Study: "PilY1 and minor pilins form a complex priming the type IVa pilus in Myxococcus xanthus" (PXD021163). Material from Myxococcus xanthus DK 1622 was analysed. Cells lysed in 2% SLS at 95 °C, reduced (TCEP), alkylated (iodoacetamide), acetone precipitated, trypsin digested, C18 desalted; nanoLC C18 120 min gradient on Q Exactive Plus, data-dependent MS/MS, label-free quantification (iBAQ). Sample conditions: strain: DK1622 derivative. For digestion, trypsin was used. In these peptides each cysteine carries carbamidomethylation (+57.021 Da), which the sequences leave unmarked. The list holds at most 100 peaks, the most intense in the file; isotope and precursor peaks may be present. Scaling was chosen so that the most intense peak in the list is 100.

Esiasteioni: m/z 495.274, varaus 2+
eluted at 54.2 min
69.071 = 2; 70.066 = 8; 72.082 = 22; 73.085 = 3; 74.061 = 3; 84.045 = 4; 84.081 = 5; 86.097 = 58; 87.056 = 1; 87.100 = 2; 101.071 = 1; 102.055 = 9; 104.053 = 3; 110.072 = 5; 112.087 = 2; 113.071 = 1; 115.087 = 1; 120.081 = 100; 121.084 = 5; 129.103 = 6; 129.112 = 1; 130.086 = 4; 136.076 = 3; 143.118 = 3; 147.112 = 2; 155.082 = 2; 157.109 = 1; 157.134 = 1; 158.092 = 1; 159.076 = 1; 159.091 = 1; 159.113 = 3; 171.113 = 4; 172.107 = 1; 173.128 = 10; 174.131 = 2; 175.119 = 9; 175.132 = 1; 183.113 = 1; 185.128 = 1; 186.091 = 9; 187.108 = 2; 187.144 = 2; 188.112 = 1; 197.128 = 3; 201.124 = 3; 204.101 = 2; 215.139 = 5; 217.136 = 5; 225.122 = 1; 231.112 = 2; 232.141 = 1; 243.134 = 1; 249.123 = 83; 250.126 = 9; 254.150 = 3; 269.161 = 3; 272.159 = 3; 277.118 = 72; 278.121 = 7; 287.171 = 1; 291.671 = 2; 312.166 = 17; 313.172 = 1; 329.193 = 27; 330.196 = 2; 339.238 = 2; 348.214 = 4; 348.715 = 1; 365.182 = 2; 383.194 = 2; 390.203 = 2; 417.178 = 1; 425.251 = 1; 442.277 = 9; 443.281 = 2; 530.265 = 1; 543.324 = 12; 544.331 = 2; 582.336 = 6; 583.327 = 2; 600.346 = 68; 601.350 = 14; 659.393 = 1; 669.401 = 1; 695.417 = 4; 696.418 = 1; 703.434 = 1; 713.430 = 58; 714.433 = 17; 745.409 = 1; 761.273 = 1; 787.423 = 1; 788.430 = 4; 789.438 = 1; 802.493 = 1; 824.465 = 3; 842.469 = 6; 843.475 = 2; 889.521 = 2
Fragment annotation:
- y1 +R, 175.12
- y2 +G, 232.14
- y3 +P, 329.19
- y4 +L, 442.28
- y5 +T, 543.32
- y6 +G, 600.35
- y7 +I, 713.43
- y8 +E, 842.47
- b2 +FE, 277.12
- b3 +I, 390.20
- y1-H2O, 157.11
- y1-NH3, 158.09
- y3-NH3, 312.17
- y4-NH3, 425.25
- y6-H2O, 582.34
- y6-H2O²⁺, 291.67
- y7-H2O, 695.42
- y7-H2O²⁺, 348.21
- y8-H2O, 824.47
- b5-H2O, 530.27
- a2, 249.12
- internal IG-CO, 143.12
- internal PG, 155.08
- internal GT, 159.08
- internal IG, 171.11
- internal TL-CO, 187.14
- internal TL-H2O, 197.13
- internal TL, 215.14
- internal EI-H2O, 225.12
- internal EI, 243.13
- internal IGT-H2O, 254.15
- internal IGT, 272.16
- imm. P, 70.07
- imm. T, 74.06
- imm. E-H2O, 84.05
- imm. L/I, 86.10
- imm. E, 102.06
- imm. R-NH3, 112.09
- imm. F, 120.08
- imm. R, 129.11
- imm. L/I iso1, 87.10
- imm. F iso1, 121.08
- a2 iso1, 250.13
- b2 iso1, 278.12
- y3-NH3 iso1, 313.17
- y3 iso1, 330.20
- y7-H2O²⁺ iso1, 348.72
- y4 iso1, 443.28
- y5 iso1, 544.33
- y6 iso1, 601.35
- y7-H2O iso1, 696.42
- y7 iso1, 714.43
- y8 iso1, 843.48
Peptide: FEIGTLPGR (confident)
Modified residues: none
Chemical formula: C45H72N12O13
Calculated monoisotopic mass: 988.5342 Da
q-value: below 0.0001
Species: Myxococcus xanthus
Measured neutral mass: 988.533 Da
Residues whose order the peaks leave open: none